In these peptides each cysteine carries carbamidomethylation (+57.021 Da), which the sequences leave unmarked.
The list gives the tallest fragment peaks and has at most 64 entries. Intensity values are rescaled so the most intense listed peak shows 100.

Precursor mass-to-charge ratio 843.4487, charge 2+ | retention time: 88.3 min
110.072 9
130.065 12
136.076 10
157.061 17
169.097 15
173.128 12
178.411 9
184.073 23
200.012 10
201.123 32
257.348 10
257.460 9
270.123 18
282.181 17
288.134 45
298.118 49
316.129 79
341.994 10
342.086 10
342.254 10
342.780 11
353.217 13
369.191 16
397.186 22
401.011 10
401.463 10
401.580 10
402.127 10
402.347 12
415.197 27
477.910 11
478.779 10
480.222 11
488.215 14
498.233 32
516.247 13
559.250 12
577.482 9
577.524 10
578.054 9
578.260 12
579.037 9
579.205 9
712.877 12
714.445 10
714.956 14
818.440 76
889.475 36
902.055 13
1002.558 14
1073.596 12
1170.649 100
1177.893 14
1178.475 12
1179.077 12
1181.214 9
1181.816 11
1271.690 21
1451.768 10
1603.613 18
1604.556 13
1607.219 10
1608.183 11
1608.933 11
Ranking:
1. EWVTPALAPFQDAIK	99%
Modified residues: none
Calculated monoisotopic mass: 1684.8825 Da
Error: +0.2 ppm
Intensity explained: 56%
Backbone bonds with an ion: 7 of 14
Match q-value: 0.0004
From protein: Adenylosuccinate lyase (A0A0F7SI65)
Fragment assignments: [(1170.65, "y(11)"), (316.13, "b(2)"), (818.44, "y(7)"), (298.12, "b(2)-H2O"), (288.13, "a(2)"), (889.48, "y(8)"), (498.23, "b(4)-H2O"), (201.12, "int VT"), (415.20, "b(3)"), (397.19, "b(3)-H2O"), (1271.69, "y(12)"), (282.18, "int PAL"), (169.10, "int PA"), (488.22, "int PFQD"), (1002.56, "y(9)"), (353.22, "int PALA"), (516.25, "b(4)"), (173.13, "int VT-CO"), (559.25, "int PFQDA"), (1073.60, "y(10)")]

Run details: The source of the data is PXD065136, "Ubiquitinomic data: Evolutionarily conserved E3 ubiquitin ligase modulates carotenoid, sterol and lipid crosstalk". Biological source: Phaffia rhodozyma. Conditions of this sample: strain: CBS 6938; genotype: wild type; material: cells; time: 12 h culture; extract: K-ε-GG ubiquitin remnant peptide enrichment. The enzyme used for digestion was trypsin. Setup: Q Exactive HF-X, HCD.